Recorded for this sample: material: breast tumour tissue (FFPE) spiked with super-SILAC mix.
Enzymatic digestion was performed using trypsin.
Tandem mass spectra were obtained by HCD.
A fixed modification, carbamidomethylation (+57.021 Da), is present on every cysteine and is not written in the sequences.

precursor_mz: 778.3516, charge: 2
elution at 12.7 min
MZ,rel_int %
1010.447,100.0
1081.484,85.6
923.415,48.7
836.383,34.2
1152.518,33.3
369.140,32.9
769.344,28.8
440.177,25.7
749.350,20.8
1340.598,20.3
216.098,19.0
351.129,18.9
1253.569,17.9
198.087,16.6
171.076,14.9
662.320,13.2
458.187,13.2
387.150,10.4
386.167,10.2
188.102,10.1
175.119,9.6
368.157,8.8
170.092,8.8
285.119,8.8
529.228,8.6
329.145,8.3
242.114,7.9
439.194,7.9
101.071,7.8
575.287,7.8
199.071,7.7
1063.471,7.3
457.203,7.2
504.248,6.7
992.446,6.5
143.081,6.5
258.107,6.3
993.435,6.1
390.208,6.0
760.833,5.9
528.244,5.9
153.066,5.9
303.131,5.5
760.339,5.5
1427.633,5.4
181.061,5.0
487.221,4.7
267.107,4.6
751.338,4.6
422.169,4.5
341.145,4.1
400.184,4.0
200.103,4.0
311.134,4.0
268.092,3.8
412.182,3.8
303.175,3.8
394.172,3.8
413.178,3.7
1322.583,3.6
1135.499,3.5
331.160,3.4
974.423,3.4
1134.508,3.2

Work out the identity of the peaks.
{"101.071": "a1", "143.081": "int. AA", "175.119": "y1", "188.102": "a2", "198.087": "b2-H2O", "199.071": "b2-NH3", "216.098": "b2", "285.119": "b3-H2O", "303.131": "b3", "303.175": "y3", "331.160": "int. STAA", "386.167": "b4-H2O", "387.150": "b4-NH3", "390.208": "y4", "457.203": "b5-H2O", "458.187": "b5-NH3", "487.221": "y5-NH3", "504.248": "y5", "528.244": "b6-H2O", "529.228": "b6-NH3", "575.287": "y6", "662.320": "y7", "749.350": "y8", "769.344": "prec-H2O 2+", "836.383": "y9", "923.415": "y10", "1010.447": "y11", "1063.471": "y12-H2O", "1081.484": "y12", "1134.508": "y13-H2O", "1135.499": "y13-NH3", "1152.518": "y13", "1253.569": "y14", "1322.583": "y15-H2O", "1340.598": "y15", "1427.633": "y16"}

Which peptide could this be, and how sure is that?
QSSTAASSSSSANSGAR
Conf.: confident

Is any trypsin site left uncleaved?
It has none.

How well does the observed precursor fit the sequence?
We calculate m/z 778.3508, so the error is +1.1 ppm.